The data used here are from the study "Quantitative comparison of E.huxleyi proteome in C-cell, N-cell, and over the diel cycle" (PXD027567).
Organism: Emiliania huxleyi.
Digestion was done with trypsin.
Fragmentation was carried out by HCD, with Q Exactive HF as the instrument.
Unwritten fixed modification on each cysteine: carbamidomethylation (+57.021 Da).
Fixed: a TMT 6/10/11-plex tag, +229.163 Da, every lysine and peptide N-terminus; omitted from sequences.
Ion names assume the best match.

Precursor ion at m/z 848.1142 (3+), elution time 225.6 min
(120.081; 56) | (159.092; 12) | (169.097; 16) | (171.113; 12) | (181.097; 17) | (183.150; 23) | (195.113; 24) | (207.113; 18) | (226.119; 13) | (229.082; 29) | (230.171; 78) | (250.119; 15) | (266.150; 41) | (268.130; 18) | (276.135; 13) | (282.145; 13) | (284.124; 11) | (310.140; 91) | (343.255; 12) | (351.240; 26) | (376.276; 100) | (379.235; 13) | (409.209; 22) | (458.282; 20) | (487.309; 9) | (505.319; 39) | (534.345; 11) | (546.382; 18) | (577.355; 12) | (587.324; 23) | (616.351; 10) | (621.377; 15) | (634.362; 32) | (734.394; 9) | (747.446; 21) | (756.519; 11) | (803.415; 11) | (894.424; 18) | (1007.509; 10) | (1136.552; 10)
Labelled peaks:
imm(F) 120.081
whole tag 230.171
b1 343.255
y1 376.276
b2 458.282
y2-H2O 487.309
y2 505.319
b3 587.324
y3-H2O 616.351
y3 634.362
b4 734.394
y4 747.446
b5 894.424
b6 1007.509
b7 1136.552
Sequence: IDEFCLEPTSFQVLEEK (99%)
Calculated mass: 2541.3078 Da | Mass error: +5.1 ppm | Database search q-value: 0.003 | Source protein: Oxygen-evolving enhancer protein 1 of photosystem II (PSBO_2, R1D369) | Position in protein: 105-121